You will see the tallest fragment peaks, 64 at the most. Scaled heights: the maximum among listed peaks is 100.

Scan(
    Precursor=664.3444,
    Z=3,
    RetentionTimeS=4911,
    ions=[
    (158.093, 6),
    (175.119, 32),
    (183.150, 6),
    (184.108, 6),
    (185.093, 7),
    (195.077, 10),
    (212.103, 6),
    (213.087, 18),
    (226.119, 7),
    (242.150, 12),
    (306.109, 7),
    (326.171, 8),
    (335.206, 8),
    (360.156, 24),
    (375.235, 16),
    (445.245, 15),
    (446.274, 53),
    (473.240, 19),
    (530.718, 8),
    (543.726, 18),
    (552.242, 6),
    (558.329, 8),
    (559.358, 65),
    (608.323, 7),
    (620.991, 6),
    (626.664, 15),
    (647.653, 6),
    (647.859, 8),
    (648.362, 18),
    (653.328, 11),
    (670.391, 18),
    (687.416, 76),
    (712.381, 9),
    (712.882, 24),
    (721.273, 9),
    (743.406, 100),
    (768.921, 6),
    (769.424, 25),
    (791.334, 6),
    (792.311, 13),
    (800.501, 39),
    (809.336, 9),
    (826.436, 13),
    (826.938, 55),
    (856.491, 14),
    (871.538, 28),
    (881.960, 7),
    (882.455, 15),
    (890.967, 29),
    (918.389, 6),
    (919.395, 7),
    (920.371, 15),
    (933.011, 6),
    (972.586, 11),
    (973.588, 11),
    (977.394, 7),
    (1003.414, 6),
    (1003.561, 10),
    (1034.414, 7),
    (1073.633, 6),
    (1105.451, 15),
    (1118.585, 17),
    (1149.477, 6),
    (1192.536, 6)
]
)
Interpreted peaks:
ion	m/z
y1	175.119
y3	375.235
y4	446.274
y5	559.358
y6	687.416
y7	800.501
y8	871.538
y9	972.586
y10	1073.633
y13++	712.381
y14++	768.921
y15++	826.436
b2	212.103
b8	918.389
y1-NH3	158.093
y6-NH3	670.391
y6-H2O++	335.206
y16-NH3++	881.960
b2-NH3	195.077
a2	184.108
y9 M+1	973.588
Matches: {"NPQDIEAQTTALQIASLR, carrying a sodium ion in place of a proton (+21.982 Da) at an undetermined site": "very likely, 90%"}
Neutral mass: 1990.011 Da

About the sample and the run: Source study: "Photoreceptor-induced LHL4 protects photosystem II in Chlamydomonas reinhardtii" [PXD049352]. Biological source: Chlamydomonas reinhardtii. Digestion protease: trypsin. Run on Orbitrap Exploris 480.